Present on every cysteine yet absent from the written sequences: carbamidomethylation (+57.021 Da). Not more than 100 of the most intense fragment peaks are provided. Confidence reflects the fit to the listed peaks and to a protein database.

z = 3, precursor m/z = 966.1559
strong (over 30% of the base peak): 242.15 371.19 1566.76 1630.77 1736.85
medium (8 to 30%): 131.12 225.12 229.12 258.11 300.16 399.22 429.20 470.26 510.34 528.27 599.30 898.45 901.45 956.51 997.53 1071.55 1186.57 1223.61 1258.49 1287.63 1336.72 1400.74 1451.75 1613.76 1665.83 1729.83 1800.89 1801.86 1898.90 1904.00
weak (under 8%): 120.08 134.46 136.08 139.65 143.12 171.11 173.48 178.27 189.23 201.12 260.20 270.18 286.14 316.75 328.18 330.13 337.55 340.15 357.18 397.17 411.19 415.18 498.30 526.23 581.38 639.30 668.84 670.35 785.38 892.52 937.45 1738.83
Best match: IQEVEGLEVVAVN(deam)DLTDDDM(ox)LAHLLK
Est. probability: 0.95
Mods: deamidation on N13 and oxidation on M20 | Theoretical neutral mass: 2895.4423 Da | Error: +1.2 ppm | Matched intensity: 70% | Precursor neutral mass: 2895.446 Da
Fragment annotation: 260.20 = y2+, 510.34 = y4+, 581.38 = y5+, 956.51 = y8+, 1071.55 = y9+, 1186.57 = y10+, 1287.63 = y11+, 1630.77 = y14+, 1729.83 = y15+, 1800.89 = y16+, 242.15 = b2+, 371.19 = b3+, 470.26 = b4+, 599.30 = b5+, 898.45 = b8+, 997.53 = b9+, 1336.72 = y12-CH4SO+, 1451.75 = y13-CH4SO+, 1566.76 = y14-CH4SO+, 1613.76 = y14-NH3+, 1665.83 = y15-CH4SO+, 225.12 = b2-NH3+, 639.30 = b6-NH3+, 143.12 = int. GL-CO, 171.11 = int. GL, 201.12 = int. EV-CO, 229.12 = int. EV, 258.11 = int. QE, 270.18 = int. VVA, 286.14 = int. VEG, 300.16 = int. EGL, 328.18 = int. EVV, 330.13 = int. VN(deam)D, 357.18 = int. QEV, 399.22 = int. VEGL, 415.18 = int. EVEG, 429.20 = int. EGLE

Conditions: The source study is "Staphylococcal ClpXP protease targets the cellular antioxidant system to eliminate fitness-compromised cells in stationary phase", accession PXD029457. The sample is from Staphylococcus aureus. 100 µg protein reduced (DTT), alkylated (iodoacetamide), trypsin digested, C18 cleaned; 500 ng on 50 cm PepMap C18 nanoLC, 155 min gradient; Orbitrap Fusion Lumos DDA, HCD, MS1 120k, MS2 30k. enzyme=trypsin. The instrument used was Orbitrap Fusion Lumos.